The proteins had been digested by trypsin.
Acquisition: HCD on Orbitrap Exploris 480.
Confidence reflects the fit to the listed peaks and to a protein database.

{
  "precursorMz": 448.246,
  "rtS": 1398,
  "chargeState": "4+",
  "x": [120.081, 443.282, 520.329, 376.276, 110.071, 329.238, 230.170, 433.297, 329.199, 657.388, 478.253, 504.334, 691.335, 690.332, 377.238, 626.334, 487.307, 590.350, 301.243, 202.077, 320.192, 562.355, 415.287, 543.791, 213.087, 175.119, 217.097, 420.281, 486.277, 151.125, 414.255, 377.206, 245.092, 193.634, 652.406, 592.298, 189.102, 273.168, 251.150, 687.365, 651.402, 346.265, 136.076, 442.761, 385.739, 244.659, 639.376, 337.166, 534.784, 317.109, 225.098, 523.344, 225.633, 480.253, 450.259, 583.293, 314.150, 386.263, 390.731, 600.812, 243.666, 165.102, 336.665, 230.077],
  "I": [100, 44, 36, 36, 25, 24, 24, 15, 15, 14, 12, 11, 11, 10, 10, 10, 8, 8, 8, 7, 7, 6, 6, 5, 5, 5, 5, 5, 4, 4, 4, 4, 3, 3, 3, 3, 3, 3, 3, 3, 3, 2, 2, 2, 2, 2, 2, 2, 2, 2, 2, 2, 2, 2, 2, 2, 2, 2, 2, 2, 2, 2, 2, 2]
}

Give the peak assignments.
- 376.276: y1
- 433.297: y2
- 520.329: y3
- 657.388: y4
- 329.199: y4^2
- 385.739: y5^2
- 442.761: y6^2
- 486.277: y7^2
- 543.791: y8^2
- 600.812: y9^2
- 329.238: b1
- 443.282: b2
- 590.350: b3
- 639.376: y4-H2O
- 320.192: y4-H2O^2
- 534.784: y8-H2O^2
- 592.298: y9-NH3^2
- 687.365: b4-NH3
- 301.243: a1
- 415.287: a2
- 562.355: a3
- 225.098: HS internal
- 230.077: ND internal
- 251.150: LH internal
- 317.109: NDS internal
- 110.071: imm. H
- 120.081: imm. F
- 230.170: intact tag

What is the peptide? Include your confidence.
{"(tmt)-VNFNDSNLHSGK(tmt)": "very high, 99%"}

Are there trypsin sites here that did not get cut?
The peptide contains none.

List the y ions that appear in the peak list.
y1, y2, y3, y4, y5, y6, y7, y8 and y9.

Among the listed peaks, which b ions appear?
b1, b2 and b3.